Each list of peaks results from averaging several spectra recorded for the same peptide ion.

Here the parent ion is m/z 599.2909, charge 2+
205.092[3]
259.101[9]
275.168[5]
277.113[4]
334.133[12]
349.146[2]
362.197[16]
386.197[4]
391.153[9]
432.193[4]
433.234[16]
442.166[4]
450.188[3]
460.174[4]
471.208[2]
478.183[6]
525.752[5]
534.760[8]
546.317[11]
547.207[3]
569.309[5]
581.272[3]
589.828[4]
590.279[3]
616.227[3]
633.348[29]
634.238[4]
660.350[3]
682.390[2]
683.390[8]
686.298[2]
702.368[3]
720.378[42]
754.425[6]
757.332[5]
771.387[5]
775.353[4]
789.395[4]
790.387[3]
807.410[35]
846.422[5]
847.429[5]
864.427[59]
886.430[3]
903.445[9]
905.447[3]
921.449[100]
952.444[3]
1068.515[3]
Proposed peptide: (+42.01)-SFGGSSSLASGAK - almost certain, 99%
PTMs: acetylation on the N-terminus
Formula: C50H80N14O20
Monoisotopic mass: 1196.5673 Da
Backbone bonds with an ion: 10 of 12
Ion assignments: y3 at 275.168, y4 at 362.197, y5 at 433.234, y6 at 546.317, y7 at 633.348, y8 at 720.378, y9 at 807.410, y10 at 864.427, y11 at 921.449, y12 at 1068.515, y12++ at 534.760, b2 at 277.113, b3 at 334.133, b4 at 391.153, b5 at 478.183, y8-H2O at 702.368, y9-H2O at 789.395, y9-NH3 at 790.387, y10-H2O at 846.422, y11-H2O at 903.445, y12-H2O++ at 525.752, b2-H2O at 259.101, b5-H2O at 460.174, b6-H2O at 547.207, b7-H2O at 634.238, a5 at 450.188, precursor-H2O++ at 590.279, int. FG at 205.092, int. FGGS at 349.146, y10-H2O 13C at 847.429

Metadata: The sample comes from Zea mays. Acquired with CID fragmentation.